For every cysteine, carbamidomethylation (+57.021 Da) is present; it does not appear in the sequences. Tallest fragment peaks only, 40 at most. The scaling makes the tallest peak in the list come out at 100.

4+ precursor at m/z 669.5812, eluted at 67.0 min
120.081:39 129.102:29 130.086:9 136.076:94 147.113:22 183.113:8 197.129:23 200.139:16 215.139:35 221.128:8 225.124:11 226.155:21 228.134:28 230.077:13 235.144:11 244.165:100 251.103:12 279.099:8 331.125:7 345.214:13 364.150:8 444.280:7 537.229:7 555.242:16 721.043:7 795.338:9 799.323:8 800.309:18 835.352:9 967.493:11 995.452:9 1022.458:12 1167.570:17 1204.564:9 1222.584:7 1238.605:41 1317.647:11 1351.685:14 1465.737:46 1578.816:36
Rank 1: ELDNTFDYVINLAAEHRDDVTPK
Confidence in the match: 99%
Mods: none | Monoisotopic mass: 2674.2875 Da | Share of listed intensity explained: 82% | Source protein: NAD-dependent epimerase/dehydratase family protein (gne, A0A0B7GSC4) | Location: 56-78 | Residues whose order the peaks leave open: E1-D7, Y8-V9, A14-E15, H16-D19
What each peak is: 244.17 y2, 136.08 immonium Y, 1465.74 y13, 1238.61 y11, 120.08 immonium F, 1578.82 y14, 215.14 a2, 129.10 y1-H2O, 228.13 int IN, 147.11 y1, 226.16 y2-H2O, 1167.57 y10, 200.14 int IN-CO, 555.24 b5-H2O, 1351.69 y12, 230.08 int DN, 345.21 y3, 251.10 int DY-CO, 225.12 b2-H2O, 967.49 y8, 835.35 b7, 130.09 y1-NH3, 279.10 int DY, 364.15 int TFD, 444.28 y4, 331.13 int DNT

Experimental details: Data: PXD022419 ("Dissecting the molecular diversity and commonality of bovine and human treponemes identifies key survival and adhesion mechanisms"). The peptides result from digestion with trypsin. Tandem mass spectra were obtained on Q Exactive.